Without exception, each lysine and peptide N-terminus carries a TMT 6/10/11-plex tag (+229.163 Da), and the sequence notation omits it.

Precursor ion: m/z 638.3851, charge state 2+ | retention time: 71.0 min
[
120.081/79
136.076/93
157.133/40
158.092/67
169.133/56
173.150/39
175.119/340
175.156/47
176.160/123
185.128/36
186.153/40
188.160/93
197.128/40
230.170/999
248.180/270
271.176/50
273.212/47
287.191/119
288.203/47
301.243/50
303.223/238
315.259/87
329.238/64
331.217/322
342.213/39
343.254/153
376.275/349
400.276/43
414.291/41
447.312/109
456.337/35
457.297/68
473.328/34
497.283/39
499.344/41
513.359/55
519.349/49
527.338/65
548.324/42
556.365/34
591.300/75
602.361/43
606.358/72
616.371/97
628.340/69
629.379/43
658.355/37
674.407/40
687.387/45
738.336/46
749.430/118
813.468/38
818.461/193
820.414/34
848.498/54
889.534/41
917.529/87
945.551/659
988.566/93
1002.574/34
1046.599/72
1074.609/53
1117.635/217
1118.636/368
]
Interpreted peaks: 175.12 -> y1 | 288.20 -> y2 | 602.36 -> y6 | 749.43 -> y7 | 848.50 -> y8 | 945.55 -> y9 | 331.22 -> b1 | 527.34 -> b3 | 674.41 -> b4 | 818.46 -> b6 | 917.53 -> b7 | 988.57 -> b8 | 158.09 -> y1-NH3 | 271.18 -> y2-NH3 | 342.21 -> y3-NH3 | 303.22 -> a1 | 400.28 -> a2 | 499.34 -> a3 | 889.53 -> a7 | 629.38 -> prec-H2O²⁺ | 120.08 -> immonium F | 230.17 -> tag ion
Peptide candidates: {"TPVFSGVALR": "near certain"}
Modifications: only the fixed ones
Chemical formula: C56[13C]4H99N14[15N]O15
Calculated monoisotopic mass: 1274.7550 Da
Share of listed intensity explained: 51%
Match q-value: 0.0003
Residues whose order the peaks leave open: S5-G6

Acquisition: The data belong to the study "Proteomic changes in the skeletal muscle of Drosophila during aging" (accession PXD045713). Source organism: Drosophila melanogaster. Sample details: run type: fraction series; strain: w1118; material: thorax (skeletal muscle), male; mixed conditions: age 1 week and 8 weeks; fraction: 6. Cleaved with trypsin. Spectra from Orbitrap Fusion, fragmentation method HCD.